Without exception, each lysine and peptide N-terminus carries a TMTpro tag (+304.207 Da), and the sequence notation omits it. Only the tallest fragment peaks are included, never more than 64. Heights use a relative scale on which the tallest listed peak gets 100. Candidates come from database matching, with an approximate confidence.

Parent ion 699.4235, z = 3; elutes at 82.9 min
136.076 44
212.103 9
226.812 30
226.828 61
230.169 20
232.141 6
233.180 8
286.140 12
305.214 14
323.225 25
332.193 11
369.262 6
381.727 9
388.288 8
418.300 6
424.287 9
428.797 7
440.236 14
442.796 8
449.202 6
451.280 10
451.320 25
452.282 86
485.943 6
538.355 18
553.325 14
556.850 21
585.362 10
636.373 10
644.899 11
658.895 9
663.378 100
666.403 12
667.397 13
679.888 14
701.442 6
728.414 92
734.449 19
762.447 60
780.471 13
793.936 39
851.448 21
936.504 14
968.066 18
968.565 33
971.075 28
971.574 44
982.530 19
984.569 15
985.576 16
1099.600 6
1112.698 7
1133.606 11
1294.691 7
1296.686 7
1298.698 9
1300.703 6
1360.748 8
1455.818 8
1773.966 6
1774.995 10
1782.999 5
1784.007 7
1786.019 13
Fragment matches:
- 451.32: y1
- 538.36: y2
- 667.40: y3
- 780.47: y4
- 984.57: y6
- 1099.60: y7
- 369.26: b1++
- 442.80: b2++
- 1112.70: b4
- 556.85: b4++
- 585.36: b5++
- 658.90: b6++
- 305.21: whole tag
- 985.58: y6 isotope
Peptide matches: {"KFLDGFLESK": "90%"}
PTMs: only the fixed ones
Calculated mass: 2095.2499 Da
Explained intensity: 15%
Protein's organism: Bdellovibrio bacteriovorus
Measured neutral mass: 2095.249 Da
Order taken from the database: none

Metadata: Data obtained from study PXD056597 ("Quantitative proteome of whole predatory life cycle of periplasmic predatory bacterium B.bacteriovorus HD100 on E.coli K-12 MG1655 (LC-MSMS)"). Sample: Bdellovibrio bacteriovorus HD100. Recorded for this sample: strain: HD100 and K-12 MG1655; material: cell pellet; genotype: wild type; medium: Ca/HEPES buffer. Protease for the digest: trypsin. The data come from Orbitrap Fusion Lumos.